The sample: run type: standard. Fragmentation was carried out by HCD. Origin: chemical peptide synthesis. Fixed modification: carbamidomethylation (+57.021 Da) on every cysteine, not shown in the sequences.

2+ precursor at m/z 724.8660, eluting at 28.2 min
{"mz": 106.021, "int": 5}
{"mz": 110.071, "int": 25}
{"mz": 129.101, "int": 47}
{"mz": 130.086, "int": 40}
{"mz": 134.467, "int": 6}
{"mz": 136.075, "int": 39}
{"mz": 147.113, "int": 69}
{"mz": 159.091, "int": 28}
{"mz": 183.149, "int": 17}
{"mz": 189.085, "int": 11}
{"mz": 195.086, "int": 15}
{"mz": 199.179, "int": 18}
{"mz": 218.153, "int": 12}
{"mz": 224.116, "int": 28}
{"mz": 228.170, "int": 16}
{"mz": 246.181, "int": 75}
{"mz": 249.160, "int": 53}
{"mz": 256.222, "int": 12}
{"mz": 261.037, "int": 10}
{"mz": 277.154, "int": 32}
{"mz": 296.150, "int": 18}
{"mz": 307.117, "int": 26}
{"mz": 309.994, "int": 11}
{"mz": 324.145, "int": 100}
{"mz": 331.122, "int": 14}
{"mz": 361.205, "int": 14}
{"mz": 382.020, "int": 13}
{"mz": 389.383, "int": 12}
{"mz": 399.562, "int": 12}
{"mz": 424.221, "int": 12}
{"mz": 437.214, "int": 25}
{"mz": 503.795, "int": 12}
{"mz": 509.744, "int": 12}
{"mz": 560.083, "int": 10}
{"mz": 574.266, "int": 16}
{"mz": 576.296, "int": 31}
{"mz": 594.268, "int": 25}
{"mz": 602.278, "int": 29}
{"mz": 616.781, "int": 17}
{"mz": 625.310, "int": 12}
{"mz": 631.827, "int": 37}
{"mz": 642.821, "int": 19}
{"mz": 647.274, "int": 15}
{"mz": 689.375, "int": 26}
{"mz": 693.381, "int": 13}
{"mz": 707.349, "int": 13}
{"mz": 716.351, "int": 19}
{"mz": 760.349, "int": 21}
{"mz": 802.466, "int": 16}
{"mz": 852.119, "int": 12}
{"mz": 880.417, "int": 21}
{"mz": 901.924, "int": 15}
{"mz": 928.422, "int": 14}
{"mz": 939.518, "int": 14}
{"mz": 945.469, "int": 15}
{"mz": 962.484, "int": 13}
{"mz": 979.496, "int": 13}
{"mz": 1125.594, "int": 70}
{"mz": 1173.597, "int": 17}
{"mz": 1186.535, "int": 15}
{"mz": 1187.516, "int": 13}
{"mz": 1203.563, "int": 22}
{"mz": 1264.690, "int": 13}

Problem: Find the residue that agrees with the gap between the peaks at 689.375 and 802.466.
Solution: Measured gap 113.091 versus residue mass 113.084: a match to leucine or isoleucine (L/I).

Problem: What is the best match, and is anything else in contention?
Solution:
  WHGEHLLTNDVK, firm, 99%

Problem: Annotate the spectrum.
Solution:
110.071 → imm. H
129.101 → y1-H2O
130.086 → y1-NH3
147.113 → y1
159.091 → imm. W
195.086 → internal HG
228.170 → y2-H2O
246.181 → y2
296.150 → a2
324.145 → b2
331.122 → internal TND
361.205 → y3
437.214 → b7++
576.296 → y5
602.278 → b10++
631.827 → y11++
642.821 → b11-H2O++
647.274 → b5
689.375 → y6
716.351 → parent-NH3++
760.349 → b6
802.466 → y7
939.518 → y8
1125.594 → y10
1186.535 → b10-NH3
1203.563 → b10

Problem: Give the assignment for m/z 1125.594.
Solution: m/z: 1125.594 | Ion: y10 | Description: the last 10 residues (GEHLLTNDVK), charge 1+

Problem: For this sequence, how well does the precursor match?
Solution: The mass error is -2.3 ppm, as the calculated m/z is 724.8677.